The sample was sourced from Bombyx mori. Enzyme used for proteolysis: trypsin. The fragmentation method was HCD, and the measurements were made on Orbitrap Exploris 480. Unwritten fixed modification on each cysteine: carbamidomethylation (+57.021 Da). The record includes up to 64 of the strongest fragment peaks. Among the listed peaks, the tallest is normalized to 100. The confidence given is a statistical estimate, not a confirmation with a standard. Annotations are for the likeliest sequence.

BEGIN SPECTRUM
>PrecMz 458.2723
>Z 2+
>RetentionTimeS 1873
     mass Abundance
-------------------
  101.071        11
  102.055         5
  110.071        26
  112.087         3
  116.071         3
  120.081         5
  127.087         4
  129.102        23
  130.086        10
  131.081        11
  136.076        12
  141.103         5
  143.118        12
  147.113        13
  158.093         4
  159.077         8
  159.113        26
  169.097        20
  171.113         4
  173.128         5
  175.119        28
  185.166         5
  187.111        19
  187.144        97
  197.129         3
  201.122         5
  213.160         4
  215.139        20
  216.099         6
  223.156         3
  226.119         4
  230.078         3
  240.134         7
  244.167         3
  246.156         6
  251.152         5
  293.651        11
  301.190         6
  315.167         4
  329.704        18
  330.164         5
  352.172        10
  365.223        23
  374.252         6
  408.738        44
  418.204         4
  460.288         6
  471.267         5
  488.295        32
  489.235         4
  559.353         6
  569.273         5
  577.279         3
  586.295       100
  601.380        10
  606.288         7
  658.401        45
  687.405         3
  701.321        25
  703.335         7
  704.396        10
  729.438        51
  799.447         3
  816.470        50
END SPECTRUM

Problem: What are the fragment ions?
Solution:
175.119,y1
246.156,y2
374.252,y3
488.295,y4
601.380,y5
301.190,y5 2+
658.401,y6
329.704,y6 2+
729.438,y7
365.223,y7 2+
816.470,y8
408.738,y8 2+
187.111,b2
315.167,b4
158.093,y1-NH3
471.267,y4-NH3
799.447,y8-NH3
169.097,b2-H2O
240.134,b3-H2O
159.113,a2
131.081,internal-SA-CO
143.118,internal-GI-CO
159.077,internal-SA
171.113,internal-GI
216.099,internal-SAG
112.087,R-NH3 immonium

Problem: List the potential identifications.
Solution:
* VSAGINKAR	0.99

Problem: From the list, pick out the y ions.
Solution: y1, y2, y3, y4, y5, y6, y7 and y8.

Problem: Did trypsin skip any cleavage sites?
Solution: 1, located after K7.

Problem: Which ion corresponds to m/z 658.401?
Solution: Assignment for m/z 658.401: y6, i.e. the last 6 residues (GINKAR), charge 1+.

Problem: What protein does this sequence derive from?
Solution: Vitellogenin (VG, Q27309), residues 1191 to 1199; it is shared, with other genes numbering 1.